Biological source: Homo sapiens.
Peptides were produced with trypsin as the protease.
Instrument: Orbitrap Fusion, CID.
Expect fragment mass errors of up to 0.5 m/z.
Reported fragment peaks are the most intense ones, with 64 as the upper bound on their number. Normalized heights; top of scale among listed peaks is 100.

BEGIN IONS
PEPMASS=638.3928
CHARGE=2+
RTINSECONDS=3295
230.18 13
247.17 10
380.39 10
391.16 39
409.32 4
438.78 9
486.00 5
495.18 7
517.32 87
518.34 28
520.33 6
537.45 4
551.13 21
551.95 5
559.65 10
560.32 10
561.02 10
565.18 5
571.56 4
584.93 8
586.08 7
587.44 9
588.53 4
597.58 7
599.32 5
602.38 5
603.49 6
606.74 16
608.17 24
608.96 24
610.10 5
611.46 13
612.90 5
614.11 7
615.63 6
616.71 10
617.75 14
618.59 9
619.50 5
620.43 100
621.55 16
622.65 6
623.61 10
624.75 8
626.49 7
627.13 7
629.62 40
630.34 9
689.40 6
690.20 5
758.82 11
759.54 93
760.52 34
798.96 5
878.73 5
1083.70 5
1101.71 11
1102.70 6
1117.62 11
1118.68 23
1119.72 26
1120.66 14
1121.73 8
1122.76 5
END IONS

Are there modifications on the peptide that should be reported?
Yes. The peptide carries the following: a TMT 6/10/11-plex tag on the N-terminus and a TMT 6/10/11-plex tag on K1.

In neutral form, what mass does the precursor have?
1274.771 Da, which is the difference m/z − 1.00728 multiplied by 2.

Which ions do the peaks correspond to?
y5 (517.32), y7 (689.40), b1 (587.44), b3 (759.54), b7 (1101.71), b2-H2O (626.49), b7-H2O (1083.70), a1 (559.65), parent-H2O 2+ (629.62), y5 isotope (518.34), b1 isotope (588.53), b3 isotope (760.52), b7 isotope (1102.70)

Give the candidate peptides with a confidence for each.
[TMT6plex]-K[TMT6plex]GDAASLR
Confidence: fairly confident

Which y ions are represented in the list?
y5 and y7.

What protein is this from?
Gem-associated protein 5 (GEMIN5, Q8TEQ6), residues 1062 to 1069.

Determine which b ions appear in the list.
b1, b3 and b7.

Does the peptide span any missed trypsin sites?
Total missed: 1 (after K1).